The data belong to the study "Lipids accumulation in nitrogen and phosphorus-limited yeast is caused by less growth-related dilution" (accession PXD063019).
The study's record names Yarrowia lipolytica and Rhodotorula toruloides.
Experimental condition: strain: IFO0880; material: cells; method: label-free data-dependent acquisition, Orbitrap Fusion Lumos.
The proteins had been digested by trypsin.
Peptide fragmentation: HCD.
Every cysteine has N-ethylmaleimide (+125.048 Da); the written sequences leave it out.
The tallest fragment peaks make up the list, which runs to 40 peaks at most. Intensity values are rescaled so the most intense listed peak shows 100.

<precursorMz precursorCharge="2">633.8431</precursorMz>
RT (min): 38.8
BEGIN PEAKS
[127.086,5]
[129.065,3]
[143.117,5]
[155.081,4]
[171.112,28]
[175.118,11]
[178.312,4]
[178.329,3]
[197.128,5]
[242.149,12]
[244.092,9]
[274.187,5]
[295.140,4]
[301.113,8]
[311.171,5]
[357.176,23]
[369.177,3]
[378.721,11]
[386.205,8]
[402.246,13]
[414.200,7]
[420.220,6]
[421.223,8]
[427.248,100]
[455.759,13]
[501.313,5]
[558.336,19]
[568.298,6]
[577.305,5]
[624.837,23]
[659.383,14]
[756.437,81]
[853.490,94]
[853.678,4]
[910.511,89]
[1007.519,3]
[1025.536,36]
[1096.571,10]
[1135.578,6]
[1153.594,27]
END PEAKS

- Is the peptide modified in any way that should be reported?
  No, none.

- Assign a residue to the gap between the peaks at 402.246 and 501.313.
  The match is valine (V): gap 99.067, residue mass 99.068.

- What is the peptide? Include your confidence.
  {"IGADGPPTGVQVR": "99%"}

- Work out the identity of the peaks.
    175.118 y_1
  274.187 y_2
  402.246 y_3
  501.313 y_4
  558.336 y_5
  659.383 y_6
  756.437 y_7
  378.721 y_7^2
  853.490 y_8
  427.248 y_8^2
  910.511 y_9
  455.759 y_9^2
  1025.536 y_10
  1096.571 y_11
  1153.594 y_12
  577.305 y_12^2
  171.112 b_2
  242.149 b_3
  357.176 b_4
  414.200 b_5
  1007.519 y_10-H2O
  1135.578 y_12-H2O
  568.298 y_12-H2O^2
  143.117 a_2
  386.205 a_5
  624.837 precursor-H2O^2
  127.086 int(GP-CO)
  129.065 int(GA)
  155.081 int(GP)
  244.092 int(GAD)
  301.113 int(GADG)